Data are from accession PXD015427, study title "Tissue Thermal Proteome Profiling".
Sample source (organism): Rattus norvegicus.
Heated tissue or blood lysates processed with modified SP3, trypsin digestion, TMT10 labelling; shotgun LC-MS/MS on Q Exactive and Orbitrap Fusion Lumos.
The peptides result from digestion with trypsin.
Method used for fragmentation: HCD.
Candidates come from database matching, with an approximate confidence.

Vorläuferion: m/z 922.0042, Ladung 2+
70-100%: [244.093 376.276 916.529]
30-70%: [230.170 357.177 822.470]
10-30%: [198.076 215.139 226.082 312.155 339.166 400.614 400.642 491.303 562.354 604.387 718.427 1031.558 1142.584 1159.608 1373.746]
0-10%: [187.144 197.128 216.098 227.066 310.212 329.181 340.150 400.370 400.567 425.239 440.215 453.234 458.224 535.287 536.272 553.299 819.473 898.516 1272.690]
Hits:
- QDIITLQDPTNLDK[TMT6plex] | 99%
Mods: a TMT 6/10/11-plex tag on K14; Calculated monoisotopic mass: 1841.9937 Da; Explained intensity: 80%; Cleavages seen: 12 of 13; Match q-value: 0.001; Order not shown by the fragments: Q1-D2
What each peak is:
internal-IT-CO: 187.144
internal-IT-H2O: 197.128
internal-IT: 215.139
a2: 216.098
b2-H2O: 226.082
b2-NH3: 227.066
tag ion: 230.170
b2: 244.093
a3: 329.181
b3-H2O: 339.166
b3-NH3: 340.150
b3: 357.177
y1: 376.276
b4-NH3: 453.234
internal-TLQD: 458.224
y2: 491.303
b5-H2O: 553.299
y3: 604.387
y4: 718.427
y5: 819.473
y6-H2O: 898.516
y6: 916.529
y7: 1031.558
y8-NH3: 1142.584
y8: 1159.608
y9: 1272.690
y10: 1373.746